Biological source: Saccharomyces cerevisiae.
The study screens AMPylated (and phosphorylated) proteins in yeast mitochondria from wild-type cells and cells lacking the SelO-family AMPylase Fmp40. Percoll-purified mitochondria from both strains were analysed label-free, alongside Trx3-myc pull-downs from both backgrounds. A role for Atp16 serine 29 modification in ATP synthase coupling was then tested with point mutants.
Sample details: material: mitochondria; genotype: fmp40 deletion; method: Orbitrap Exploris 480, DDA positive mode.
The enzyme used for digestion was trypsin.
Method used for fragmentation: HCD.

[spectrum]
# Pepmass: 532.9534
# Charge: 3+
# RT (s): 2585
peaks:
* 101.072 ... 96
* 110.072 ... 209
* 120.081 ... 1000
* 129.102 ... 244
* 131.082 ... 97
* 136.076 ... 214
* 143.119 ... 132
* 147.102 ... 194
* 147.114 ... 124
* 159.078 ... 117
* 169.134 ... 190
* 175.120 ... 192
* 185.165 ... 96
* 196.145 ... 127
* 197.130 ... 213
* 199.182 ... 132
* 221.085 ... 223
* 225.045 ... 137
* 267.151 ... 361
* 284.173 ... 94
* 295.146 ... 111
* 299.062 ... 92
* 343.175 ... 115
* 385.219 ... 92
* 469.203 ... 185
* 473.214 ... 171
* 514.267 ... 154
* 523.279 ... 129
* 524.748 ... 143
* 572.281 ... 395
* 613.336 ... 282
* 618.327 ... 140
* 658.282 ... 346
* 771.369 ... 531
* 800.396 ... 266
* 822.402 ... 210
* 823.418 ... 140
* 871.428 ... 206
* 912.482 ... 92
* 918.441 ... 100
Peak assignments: 110.072 = imm(H) | 129.102 = y(1)-18 | 147.114 = y(1) | 267.151 = y(2)-17 | 284.173 = y(2) | 385.219 = y(3) | 473.214 = b(4) | 514.267 = y(4) | 572.281 = b(5) | 613.336 = y(5) | 800.396 = b(7) | 871.428 = b(8) | 912.482 = y(8)
Proposed peptides:
  DRNSVIDAIVETHK 99%
Modified residues: none
Molecular formula: C67H113N21O24
Theoretical neutral mass: 1595.8267 Da
Mass error: +7.3 ppm
Bonds covered: 10 of 13
Source protein: ATP synthase subunit 5, mitochondrial (ATP5, P09457)
Position in protein: 83-96
Neutral mass: 1595.838 Da
Stretches of unproven order: D1-S4